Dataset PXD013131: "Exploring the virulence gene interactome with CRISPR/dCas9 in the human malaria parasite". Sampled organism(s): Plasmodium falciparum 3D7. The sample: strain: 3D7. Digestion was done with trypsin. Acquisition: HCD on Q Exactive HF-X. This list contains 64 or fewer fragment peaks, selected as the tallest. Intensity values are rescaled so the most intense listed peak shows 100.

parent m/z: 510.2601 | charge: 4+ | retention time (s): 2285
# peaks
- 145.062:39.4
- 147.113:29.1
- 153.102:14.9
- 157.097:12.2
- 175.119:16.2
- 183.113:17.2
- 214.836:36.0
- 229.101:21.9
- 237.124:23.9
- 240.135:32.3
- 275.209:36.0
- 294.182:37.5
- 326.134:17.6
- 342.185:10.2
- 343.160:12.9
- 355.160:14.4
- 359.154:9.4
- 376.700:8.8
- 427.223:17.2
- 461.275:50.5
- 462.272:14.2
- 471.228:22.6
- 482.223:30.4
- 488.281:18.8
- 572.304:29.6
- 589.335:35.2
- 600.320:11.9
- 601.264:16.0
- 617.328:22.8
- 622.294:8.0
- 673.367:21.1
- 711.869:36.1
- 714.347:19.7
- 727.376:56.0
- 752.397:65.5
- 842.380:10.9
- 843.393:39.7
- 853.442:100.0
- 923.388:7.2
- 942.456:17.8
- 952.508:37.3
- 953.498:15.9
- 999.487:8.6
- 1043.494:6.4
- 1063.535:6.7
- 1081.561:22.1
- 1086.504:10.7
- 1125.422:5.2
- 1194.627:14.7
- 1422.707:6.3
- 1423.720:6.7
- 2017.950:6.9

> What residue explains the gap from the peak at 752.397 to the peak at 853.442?
Here the gap is 101.045, a match for threonine (T) with its residue mass of 101.048.

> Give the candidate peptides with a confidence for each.
* SGVDEKPMIEVTYQGEKK: very high, 99%

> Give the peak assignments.
  145.062 b2
  147.113 y1
  229.101 int PM
  275.209 y2
  342.185 int PMI
  359.154 b4
  376.700 y6(2+)
  427.223 y7(2+)
  461.275 y4
  471.228 int PMIE
  572.304 y5-NH3
  589.335 y5
  711.869 y12(2+)
  752.397 y6
  853.442 y7
  952.508 y8
  1063.535 y9-H2O
  1081.561 y9
  1086.504 b10
  1194.627 y10
  1422.707 y12
  1423.720 y12 iso1
Apparently also in the isolation window: VGGHAAEYGAEALER/3 at m/z 510.58, with b2 157.097, y1 175.119, y4 488.281, y5 617.328, b7 622.294, b9 842.380